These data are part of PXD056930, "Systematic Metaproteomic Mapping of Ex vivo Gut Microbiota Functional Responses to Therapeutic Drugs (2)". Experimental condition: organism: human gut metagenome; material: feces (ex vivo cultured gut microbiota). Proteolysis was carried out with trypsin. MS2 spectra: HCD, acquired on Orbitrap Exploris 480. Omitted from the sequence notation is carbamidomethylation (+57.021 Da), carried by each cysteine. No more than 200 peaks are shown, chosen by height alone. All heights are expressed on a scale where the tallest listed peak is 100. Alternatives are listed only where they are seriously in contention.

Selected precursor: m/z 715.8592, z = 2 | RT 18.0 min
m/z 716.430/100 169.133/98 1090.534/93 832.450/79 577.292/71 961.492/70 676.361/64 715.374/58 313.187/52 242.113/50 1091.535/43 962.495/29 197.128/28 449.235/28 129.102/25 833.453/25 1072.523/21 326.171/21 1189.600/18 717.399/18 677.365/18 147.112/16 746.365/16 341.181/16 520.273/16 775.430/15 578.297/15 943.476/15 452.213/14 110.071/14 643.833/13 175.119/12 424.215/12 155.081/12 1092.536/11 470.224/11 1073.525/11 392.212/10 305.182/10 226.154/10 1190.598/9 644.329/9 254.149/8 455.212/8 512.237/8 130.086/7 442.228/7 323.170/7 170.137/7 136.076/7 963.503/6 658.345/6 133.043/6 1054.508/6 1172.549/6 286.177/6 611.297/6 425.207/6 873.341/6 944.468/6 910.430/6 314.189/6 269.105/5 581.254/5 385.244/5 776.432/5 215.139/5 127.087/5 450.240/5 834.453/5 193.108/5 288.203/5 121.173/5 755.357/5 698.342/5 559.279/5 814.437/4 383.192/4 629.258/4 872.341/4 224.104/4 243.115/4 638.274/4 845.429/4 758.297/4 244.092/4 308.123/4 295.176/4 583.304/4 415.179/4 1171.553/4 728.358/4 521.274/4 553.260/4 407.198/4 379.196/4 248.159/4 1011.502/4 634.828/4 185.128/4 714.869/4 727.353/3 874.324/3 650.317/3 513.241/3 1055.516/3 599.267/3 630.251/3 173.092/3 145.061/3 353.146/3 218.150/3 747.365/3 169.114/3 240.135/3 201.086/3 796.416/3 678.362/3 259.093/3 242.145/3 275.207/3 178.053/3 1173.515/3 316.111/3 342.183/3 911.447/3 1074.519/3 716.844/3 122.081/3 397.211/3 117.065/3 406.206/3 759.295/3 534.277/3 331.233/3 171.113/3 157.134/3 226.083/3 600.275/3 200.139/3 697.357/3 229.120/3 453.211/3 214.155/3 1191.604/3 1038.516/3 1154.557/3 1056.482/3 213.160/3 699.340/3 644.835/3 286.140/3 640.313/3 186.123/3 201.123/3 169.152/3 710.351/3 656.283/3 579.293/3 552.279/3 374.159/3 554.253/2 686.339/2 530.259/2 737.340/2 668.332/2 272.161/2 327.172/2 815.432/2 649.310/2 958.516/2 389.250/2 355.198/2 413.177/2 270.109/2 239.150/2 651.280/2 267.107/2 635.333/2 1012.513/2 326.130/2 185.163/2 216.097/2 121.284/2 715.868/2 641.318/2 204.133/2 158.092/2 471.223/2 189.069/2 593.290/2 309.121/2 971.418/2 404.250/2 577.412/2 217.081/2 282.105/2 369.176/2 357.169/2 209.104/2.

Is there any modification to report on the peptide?
None to report.

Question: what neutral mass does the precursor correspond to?
1429.704 Da; that is (m/z − 1.00728) times 2.

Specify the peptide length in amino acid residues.
16 residues in total.

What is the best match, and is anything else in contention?
1. SGPVEEGVVGAGSGTK	firm

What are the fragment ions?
{"147.112": "y1", "248.159": "y2", "305.182": "y3", "392.212": "y4", "449.235": "y5", "520.273": "y6", "577.292": "y7", "676.361": "y8", "775.430": "y9", "832.450": "y10", "961.492": "y11", "1090.534": "y12", "1189.600": "y13", "643.833": "y14²⁺", "145.061": "b2", "242.113": "b3", "341.181": "b4", "470.224": "b5", "599.267": "b6", "656.283": "b7", "755.357": "b8", "911.447": "b10", "129.102": "y1-H2O", "130.086": "y1-NH3", "559.279": "y7-H2O", "658.345": "y8-H2O", "814.437": "y10-H2O", "943.476": "y11-H2O", "944.468": "y11-NH3", "1072.523": "y12-H2O", "634.828": "y14-H2O²⁺", "224.104": "b3-H2O", "323.170": "b4-H2O", "452.213": "b5-H2O", "581.254": "b6-H2O", "638.274": "b7-H2O", "737.340": "b8-H2O", "117.065": "a2", "313.187": "a4", "442.228": "a5", "127.087": "int. GP-CO", "155.081": "int. GP", "169.133": "int. PV-CO", "197.128": "int. PV", "201.123": "int. VE-CO", "216.097": "int. AGS", "229.120": "int. VE", "254.149": "int. GPV", "259.093": "int. EE", "286.140": "int. EGV", "316.111": "int. EEG", "326.171": "int. PVE", "383.192": "int. GPVE", "415.179": "int. VEEG", "455.212": "int. PVEE", "512.237": "int. PVEEG", "170.137": "int. PV-CO isotope", "243.115": "b3 isotope", "314.189": "a4 isotope", "327.172": "int. PVE isotope", "342.183": "b4 isotope", "450.240": "y5 isotope", "471.223": "b5 isotope", "513.241": "int. PVEEG isotope", "521.274": "y6 isotope", "578.297": "y7 isotope", "635.333": "y14-H2O²⁺ isotope", "644.329": "y14²⁺ isotope", "644.835": "y14²⁺ 2nd isotope", "677.365": "y8 isotope", "678.362": "y8 2nd isotope", "776.432": "y9 isotope", "833.453": "y10 isotope", "834.453": "y10 2nd isotope", "962.495": "y11 isotope", "963.503": "y11 2nd isotope", "1073.525": "y12-H2O isotope", "1074.519": "y12-H2O 2nd isotope", "1091.535": "y12 isotope", "1092.536": "y12 2nd isotope", "1190.598": "y13 isotope", "1191.604": "y13 2nd isotope"}

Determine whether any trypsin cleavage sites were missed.
None present.